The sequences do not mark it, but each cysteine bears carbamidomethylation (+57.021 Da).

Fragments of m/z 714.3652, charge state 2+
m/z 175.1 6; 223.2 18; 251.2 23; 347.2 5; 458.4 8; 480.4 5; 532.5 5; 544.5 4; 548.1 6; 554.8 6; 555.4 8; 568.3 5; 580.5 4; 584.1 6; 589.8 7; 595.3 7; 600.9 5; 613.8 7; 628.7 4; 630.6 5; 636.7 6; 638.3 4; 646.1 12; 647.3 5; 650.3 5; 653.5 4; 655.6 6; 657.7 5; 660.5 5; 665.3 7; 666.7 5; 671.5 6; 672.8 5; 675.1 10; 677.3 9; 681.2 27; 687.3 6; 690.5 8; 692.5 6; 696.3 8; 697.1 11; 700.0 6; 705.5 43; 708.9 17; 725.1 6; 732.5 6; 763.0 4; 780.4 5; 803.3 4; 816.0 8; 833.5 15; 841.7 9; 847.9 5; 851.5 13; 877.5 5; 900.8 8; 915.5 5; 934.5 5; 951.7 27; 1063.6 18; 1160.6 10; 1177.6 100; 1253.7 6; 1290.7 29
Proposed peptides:
1) HLNDDTTSKQIR | very high, 99%
Share of listed intensity explained: 49%
Protein: CYFIP-related Rac1 interactor A-like isoform X1 (LOC110082801, A0ABM5ERR3)
Protein positions: 334-345
Order not fixed by the main ion series: T7-S8, K9-I11
Peak labels:
m/z 175.1 6 = y1; 223.2 18 = a2; 251.2 23 = b2; 347.2 5 = b3-H2O; 458.4 8 = unassigned; 480.4 5 = b4; 532.5 5 = unassigned; 544.5 4 = y4; 548.1 6 = unassigned; 554.8 6 = unassigned; 555.4 8 = unassigned; 568.3 5 = unassigned; 580.5 4 = unassigned; 584.1 6 = unassigned; 589.8 7 = unassigned; 595.3 7 = b5; 600.9 5 = unassigned; 613.8 7 = unassigned; 628.7 4 = unassigned; 630.6 5 = unassigned; 636.7 6 = unassigned; 638.3 4 = unassigned; 646.1 12 = y11(2+); 647.3 5 = unassigned; 650.3 5 = unassigned; 653.5 4 = unassigned; 655.6 6 = unassigned; 657.7 5 = unassigned; 660.5 5 = unassigned; 665.3 7 = unassigned; 666.7 5 = unassigned; 671.5 6 = unassigned; 672.8 5 = unassigned; 675.1 10 = unassigned; 677.3 9 = unassigned; 681.2 27 = unassigned; 687.3 6 = unassigned; 690.5 8 = unassigned; 692.5 6 = unassigned; 696.3 8 = b6; 697.1 11 = unassigned; 700.0 6 = unassigned; 705.5 43 = precursor-H2O(2+); 708.9 17 = unassigned; 725.1 6 = unassigned; 732.5 6 = y6; 763.0 4 = unassigned; 780.4 5 = b7-NH3; 803.3 4 = unassigned; 816.0 8 = unassigned; 833.5 15 = y7; 841.7 9 = unassigned; 847.9 5 = unassigned; 851.5 13 = unassigned; 877.5 5 = unassigned; 900.8 8 = unassigned; 915.5 5 = unassigned; 934.5 5 = unassigned; 951.7 27 = unassigned; 1063.6 18 = y9; 1160.6 10 = y10-NH3; 1177.6 100 = y10; 1253.7 6 = b11; 1290.7 29 = y11

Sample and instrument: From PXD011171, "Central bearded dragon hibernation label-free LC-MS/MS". Sample: Pogona vitticeps. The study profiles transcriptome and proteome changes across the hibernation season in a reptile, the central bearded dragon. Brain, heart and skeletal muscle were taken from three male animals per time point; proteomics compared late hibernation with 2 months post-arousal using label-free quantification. The peptides come from proteins digested with trypsin. Spectra were acquired on Orbitrap Fusion Lumos. Low-resolution MS/MS; allow 0.5 m/z on fragment masses.